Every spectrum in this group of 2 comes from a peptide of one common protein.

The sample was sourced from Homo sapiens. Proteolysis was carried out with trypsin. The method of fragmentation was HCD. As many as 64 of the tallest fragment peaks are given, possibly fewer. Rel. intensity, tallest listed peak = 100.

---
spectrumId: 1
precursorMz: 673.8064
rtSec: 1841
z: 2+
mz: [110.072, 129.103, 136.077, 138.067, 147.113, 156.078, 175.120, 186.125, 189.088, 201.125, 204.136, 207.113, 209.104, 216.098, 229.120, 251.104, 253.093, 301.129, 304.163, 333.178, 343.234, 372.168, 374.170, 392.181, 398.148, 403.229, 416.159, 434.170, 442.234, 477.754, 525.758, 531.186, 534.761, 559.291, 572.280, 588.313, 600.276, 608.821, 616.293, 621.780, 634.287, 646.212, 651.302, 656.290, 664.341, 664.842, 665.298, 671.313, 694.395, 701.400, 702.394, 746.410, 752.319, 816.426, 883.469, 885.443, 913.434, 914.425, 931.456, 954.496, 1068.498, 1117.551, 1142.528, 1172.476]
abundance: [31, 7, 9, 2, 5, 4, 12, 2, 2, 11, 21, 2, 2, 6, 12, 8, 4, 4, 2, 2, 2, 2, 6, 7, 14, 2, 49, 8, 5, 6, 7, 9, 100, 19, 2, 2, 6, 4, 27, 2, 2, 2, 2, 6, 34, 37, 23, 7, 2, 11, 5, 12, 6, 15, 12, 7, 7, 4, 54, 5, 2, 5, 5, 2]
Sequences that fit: {"DYHN[Deamidated]DLNAVER": "very high"}
Marked peaks: 110.072 (Imm-H); 136.077 (Imm-Y); 175.120 (y(1)); 251.104 (a(2)); 253.093 (int(HN[Deamidated])); 301.129 (int(YH)); 304.163 (y(2)); 398.148 (b(3)-H2O); 403.229 (y(3)); 416.159 (b(3)); 525.758 (y(9)-H2O++); 531.186 (b(4)); 534.761 (y(9)++); 588.313 (y(5)); 616.293 (y(10)++); 646.212 (b(5)); 665.298 (precursor-NH3++); 701.400 (y(6)); 816.426 (y(7)); 913.434 (y(8)-H2O); 914.425 (y(8)-NH3); 931.456 (y(8)); 1068.498 (y(9)); 1172.476 (b(10))
Probable co-eluting peptide: EVYAHAGATLEGK (2+, m/z 673.35): 147.113 (y(1)); 204.136 (y(2)); 229.120 (b(2)); 333.178 (y(3)); 392.181 (b(3)); 746.410 (y(8)); 883.469 (y(9))

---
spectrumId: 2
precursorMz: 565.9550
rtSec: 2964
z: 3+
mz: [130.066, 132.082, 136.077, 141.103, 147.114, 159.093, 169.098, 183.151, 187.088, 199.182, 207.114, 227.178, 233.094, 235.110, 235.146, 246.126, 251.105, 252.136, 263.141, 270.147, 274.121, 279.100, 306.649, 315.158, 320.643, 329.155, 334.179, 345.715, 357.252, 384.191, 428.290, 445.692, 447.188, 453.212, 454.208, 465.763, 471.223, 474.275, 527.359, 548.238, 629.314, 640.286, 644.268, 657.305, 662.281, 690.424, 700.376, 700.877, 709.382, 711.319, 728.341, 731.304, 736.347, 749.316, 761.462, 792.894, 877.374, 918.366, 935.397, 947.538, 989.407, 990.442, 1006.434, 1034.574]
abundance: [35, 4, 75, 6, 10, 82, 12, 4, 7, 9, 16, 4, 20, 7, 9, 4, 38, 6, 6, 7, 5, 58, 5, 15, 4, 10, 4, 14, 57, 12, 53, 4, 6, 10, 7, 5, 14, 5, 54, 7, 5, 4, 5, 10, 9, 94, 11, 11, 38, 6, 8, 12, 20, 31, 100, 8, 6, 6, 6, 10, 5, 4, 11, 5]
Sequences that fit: {"YDPATNSWAYVAPLK": "very high"}
Marked peaks: 136.077 (Imm-Y); 141.103 (int(PA-CO)); 147.114 (y(1)); 159.093 (Imm-W); 169.098 (int(PA)); 207.114 (int(AY-CO)); 235.110 (int(AY)); 235.146 (int(YV-CO)); 246.126 (int(SW-CO)); 251.105 (a(2)); 252.136 (int(PAT-H2O)); 263.141 (int(YV)); 270.147 (int(PAT)); 274.121 (int(SW)); 279.100 (b(2)); 334.179 (int(AYV)); 345.715 (y(6)++); 357.252 (y(3)); 384.191 (int(PATN)); 428.290 (y(4)); 447.188 (b(4)); 465.763 (y(8)-NH3++); 471.223 (int(PATNS)); 474.275 (y(8)++); 527.359 (y(5)); 548.238 (b(5)); 644.268 (b(6)-H2O); 657.305 (int(PATNSW)); 662.281 (b(6)); 690.424 (y(6)); 700.376 (y(13)-H2O++); 700.877 (y(13)-H2O++ 13C); 709.382 (y(13)++); 731.304 (b(7)-H2O); 749.316 (b(7)); 761.462 (y(7)); 918.366 (b(8)-NH3); 935.397 (b(8)); 947.538 (y(8)); 989.407 (b(9)-NH3); 1006.434 (b(9)); 1034.574 (y(9))

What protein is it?
Kelch-like protein 22 (KLHL22, Q53GT1).

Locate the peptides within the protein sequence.
DYHNDLNAVER (408-418), YDPATNSWAYVAPLK (419-433).

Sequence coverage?
4% coverage, from 26 of 634 residues.